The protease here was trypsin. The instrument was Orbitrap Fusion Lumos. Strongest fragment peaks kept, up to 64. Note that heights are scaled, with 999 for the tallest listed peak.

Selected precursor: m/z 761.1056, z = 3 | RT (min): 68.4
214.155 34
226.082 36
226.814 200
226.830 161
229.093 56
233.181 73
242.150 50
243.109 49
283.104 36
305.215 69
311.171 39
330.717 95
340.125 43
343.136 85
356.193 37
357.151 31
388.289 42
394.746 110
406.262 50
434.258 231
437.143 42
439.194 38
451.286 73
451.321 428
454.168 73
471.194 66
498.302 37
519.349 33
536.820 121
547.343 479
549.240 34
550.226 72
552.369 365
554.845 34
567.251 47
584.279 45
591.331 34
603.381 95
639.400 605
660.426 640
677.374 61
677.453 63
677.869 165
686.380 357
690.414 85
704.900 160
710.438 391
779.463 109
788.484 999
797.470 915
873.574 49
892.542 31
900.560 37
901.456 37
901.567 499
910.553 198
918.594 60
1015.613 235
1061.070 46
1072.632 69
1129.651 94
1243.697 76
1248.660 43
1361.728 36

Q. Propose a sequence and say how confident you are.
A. [+304.2071]-EILQINGGNQLSASTK[+304.2071]
ID confidence: 99%
Could also be: none in contention

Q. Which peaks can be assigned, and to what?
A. 214.155 -> LQ-CO internal; 229.093 -> NGG internal; 242.150 -> LQ internal; 243.109 -> NQ internal; 305.215 -> intact tag; 343.136 -> NGGN internal; 356.193 -> QIN internal; 357.151 -> GGNQ internal; 406.262 -> a1; 434.258 -> b1; 451.321 -> y1; 519.349 -> a2; 547.343 -> b2; 552.369 -> y2; 639.400 -> y3; 660.426 -> b3; 710.438 -> y4; 779.463 -> y5-H2O; 788.484 -> b4; 797.470 -> y5; 873.574 -> a5; 892.542 -> y6-H2O; 901.567 -> b5; 910.553 -> y6; 1015.613 -> b6; 1072.632 -> b7; 1129.651 -> b8; 1243.697 -> b9